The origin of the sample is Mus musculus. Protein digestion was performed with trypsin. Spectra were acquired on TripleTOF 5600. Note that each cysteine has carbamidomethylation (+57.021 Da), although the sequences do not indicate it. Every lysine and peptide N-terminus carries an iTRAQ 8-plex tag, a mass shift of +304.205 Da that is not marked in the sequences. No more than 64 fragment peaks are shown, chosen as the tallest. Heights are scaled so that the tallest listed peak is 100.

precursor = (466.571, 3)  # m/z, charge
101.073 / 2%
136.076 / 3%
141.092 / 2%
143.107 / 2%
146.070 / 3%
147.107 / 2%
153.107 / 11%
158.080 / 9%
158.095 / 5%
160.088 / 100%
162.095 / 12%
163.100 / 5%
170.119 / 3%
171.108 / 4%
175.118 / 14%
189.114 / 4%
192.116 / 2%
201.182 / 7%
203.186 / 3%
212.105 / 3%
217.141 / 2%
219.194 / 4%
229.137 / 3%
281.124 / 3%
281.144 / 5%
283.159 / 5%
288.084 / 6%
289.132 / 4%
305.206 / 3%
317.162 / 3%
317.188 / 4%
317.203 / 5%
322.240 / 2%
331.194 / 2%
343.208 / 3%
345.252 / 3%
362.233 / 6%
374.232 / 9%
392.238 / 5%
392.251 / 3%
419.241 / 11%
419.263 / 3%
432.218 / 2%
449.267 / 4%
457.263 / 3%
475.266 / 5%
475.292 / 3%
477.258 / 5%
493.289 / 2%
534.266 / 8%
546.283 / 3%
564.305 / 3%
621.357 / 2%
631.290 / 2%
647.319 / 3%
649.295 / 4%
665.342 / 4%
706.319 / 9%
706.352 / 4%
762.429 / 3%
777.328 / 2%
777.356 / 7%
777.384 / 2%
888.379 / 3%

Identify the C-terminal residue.
The residue is arginine (R).

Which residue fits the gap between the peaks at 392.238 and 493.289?
A gap of 101.051 fits threonine (T), residue mass 101.048.

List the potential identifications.
STQAGDDLMR - 99%

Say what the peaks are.
175.118 y_1, 419.241 y_3, 706.319 y_6, 534.266 y_4, 777.356 y_7, 288.084 int GDD, 158.095 y_1-NH3, 392.238 b_1, 289.132 y_2-NH3, 649.295 y_5, 888.379 y_8-NH3, 493.289 b_2, 621.357 b_3, 631.290 y_5-H2O

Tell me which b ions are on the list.
b1, b2 and b3.

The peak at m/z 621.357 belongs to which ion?
Ion b_3 is the peak at m/z 621.357: the first 3 residues (STQ), charge 1+.

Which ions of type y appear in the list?
y1, y3, y4, y5, y6 and y7.

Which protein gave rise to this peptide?
Growth arrest-specific protein 7 (Gas7, Q60780), residues 321 to 330.